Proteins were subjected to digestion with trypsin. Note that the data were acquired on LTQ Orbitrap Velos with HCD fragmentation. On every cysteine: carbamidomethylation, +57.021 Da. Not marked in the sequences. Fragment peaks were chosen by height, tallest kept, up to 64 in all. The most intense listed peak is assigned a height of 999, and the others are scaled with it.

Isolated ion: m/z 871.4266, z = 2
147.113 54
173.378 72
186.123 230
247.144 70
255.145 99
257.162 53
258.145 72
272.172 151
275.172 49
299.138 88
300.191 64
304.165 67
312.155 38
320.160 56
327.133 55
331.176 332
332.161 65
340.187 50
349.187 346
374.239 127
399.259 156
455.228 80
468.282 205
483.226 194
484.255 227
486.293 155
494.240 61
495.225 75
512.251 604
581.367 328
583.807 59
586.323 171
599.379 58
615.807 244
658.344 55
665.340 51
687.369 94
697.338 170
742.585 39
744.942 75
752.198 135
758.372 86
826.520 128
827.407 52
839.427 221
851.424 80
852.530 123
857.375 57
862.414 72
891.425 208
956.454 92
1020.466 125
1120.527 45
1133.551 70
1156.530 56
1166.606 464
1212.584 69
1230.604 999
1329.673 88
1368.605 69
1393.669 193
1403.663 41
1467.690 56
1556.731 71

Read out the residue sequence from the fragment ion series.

Precursor m/z 871.4266, charge 2+, neutral mass 1740.839 Da.

Reading the y ions from the C-terminus, with water plus a proton (19.018) as the start:
y1 147.113: +128.095 = K
y2 275.172: +128.059 = Q
y3 374.239: +99.067 = V
y5 586.323: +212.084 = maybe D + P; order not shown
y6 687.369: +101.046 = T
y8 891.425: +204.056 = maybe G + M(+15.99); order not shown
y9 1020.466: +129.041 = E
y10 1133.551: +113.085 = L/I
y11 1230.604: +97.053 = P
y12 1393.669: +163.065 = Y
y13 1556.731: +163.062 = Y
Difference between MH+ and the last y ion: 185.11 = maybe G + K; order not shown

Beginning at a proton (1.007), read the b ions from the N-terminus:
b2 186.123: +185.116 = maybe G + K; order not shown
b3 349.187: +163.064 = Y
b4 512.251: +163.064 = Y
b? 851.424: +339.173 = a gap, left open
b? 1156.530: +305.106 = a gap, left open
b? 1368.605: +212.075 = maybe D + P; order not shown
b? 1467.690: +99.085 = V
Remaining mass between the last b ion and MH+ - H2O: 256.15 = maybe K + Q; order not shown

What the steps support is {185.116}YYPLE{204.056}T{212.075}VQK; they leave the rest open. Leu and Ile weigh the same, so both are written L.

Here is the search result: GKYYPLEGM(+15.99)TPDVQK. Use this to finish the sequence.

Gap 185.116 -> GK (185.116)
Gap 204.056 -> GM(+15.99) (204.057)
Gap 212.075 -> PD (212.080)
The whole peptide comes to 1740.839 Da, against 1740.839 measured.

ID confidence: 99%
Interpreted peaks: y11 at 1230.60; b4 at 512.25; y11-CH4SO at 1166.61; b3 at 349.19; b3-H2O at 331.18; y11²⁺ at 615.81; b2 at 186.12; a4 at 484.26; parent-CH4SO²⁺ at 839.43; y8 at 891.43; y12 at 1393.67; y5 at 586.32; y12²⁺ at 697.34; y3 at 374.24; y9 at 1020.47; y6 at 687.37; y12-CH4SO at 1329.67; internal-YY-CO at 299.14; internal-KYY at 455.23; b7 at 851.42; b4-NH3 at 495.23; parent-H2O²⁺ at 862.41; y2-NH3 at 258.15; y13 at 1556.73; y10 at 1133.55; b12 at 1368.61; y11-H2O at 1212.58; b3-NH3 at 332.16; b4-H2O at 494.24; y11-CH4SO²⁺ at 583.81; b10 at 1156.53; b13 at 1467.69; internal-YY at 327.13; y1 at 147.11; y2-H2O at 257.16; y12-CH4SO²⁺ at 665.34; internal-PLE at 340.19; y2 at 275.17; internal-PDV at 312.16